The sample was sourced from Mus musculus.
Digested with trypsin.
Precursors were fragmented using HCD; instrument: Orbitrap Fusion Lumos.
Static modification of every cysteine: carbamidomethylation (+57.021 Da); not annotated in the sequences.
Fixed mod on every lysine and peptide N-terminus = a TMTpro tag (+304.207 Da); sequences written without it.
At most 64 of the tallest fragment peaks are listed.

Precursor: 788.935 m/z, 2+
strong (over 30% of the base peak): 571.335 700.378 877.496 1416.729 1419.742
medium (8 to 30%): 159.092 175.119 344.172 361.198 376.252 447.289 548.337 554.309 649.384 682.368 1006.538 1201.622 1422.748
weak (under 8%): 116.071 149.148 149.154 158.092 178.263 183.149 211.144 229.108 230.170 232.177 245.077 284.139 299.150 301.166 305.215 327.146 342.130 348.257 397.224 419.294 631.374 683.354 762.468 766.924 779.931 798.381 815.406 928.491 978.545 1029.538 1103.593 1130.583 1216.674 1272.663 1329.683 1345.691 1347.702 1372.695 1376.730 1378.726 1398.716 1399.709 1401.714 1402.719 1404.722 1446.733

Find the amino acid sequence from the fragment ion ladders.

Charge 2+ and m/z 788.935 put the neutral mass of the precursor at 1575.855 Da.

y ions in order from the C-terminus, measured from water plus a proton (19.018):
y1 175.119: +156.101 = R
y2 361.198: +186.079 = W
y4 571.335: +210.137 = possibly L/I + P
y5 700.378: +129.043 = E
y6 815.406: +115.028 = D
y7 928.491: +113.085 = L/I
y8 1029.538: +101.047 = T
y9 1130.583: +101.045 = T
y10 1201.622: +71.039 = A
Gap between the last y ion and the whole peptide (MH+): 375.24 = A with the terminal +304.21

b ladder, read from the N-terminal end, beginning with a proton (1.007):
b1 376.252: +375.245 = A with the terminal +304.21
b2 447.289: +71.037 = A
b3 548.337: +101.048 = T
b4 649.384: +101.047 = T
b5 762.468: +113.084 = L/I
b6 877.496: +115.028 = D
b7 1006.538: +129.042 = E
b8 1103.593: +97.055 = P
b9 1216.674: +113.081 = L/I
The last b ion falls 342.18 short of MH+ minus water, which corresponds to possibly R + W

We match the spectrum to AATTLDEPIWR, calculated mass 1575.858 Da. Telling L from I takes more than these masses.

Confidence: 99%
Explained peaks: 158.092: y(1)-NH3 | 159.092: immonium W | 175.119: y(1) | 183.149: int(PI-CO) | 211.144: int(PI) | 245.077: int(DE) | 305.215: whole tag | 342.130: int(DEP) | 344.172: y(2)-NH3 | 348.257: a(1) | 361.198: y(2) | 376.252: b(1) | 397.224: int(PIW) | 419.294: a(2) | 447.289: b(2) | 548.337: b(3) | 554.309: y(4)-NH3 | 571.335: y(4) | 631.374: b(4)-H2O | 649.384: b(4) | 682.368: y(5)-H2O | 683.354: y(5)-NH3 | 700.378: y(5) | 762.468: b(5) | 779.931: prec-H2O^2 | 798.381: y(6)-NH3 | 815.406: y(6) | 877.496: b(6) | 928.491: y(7) | 978.545: a(7) | 1006.538: b(7) | 1029.538: y(8) | 1103.593: b(8) | 1130.583: y(9) | 1201.622: y(10) | 1216.674: b(9)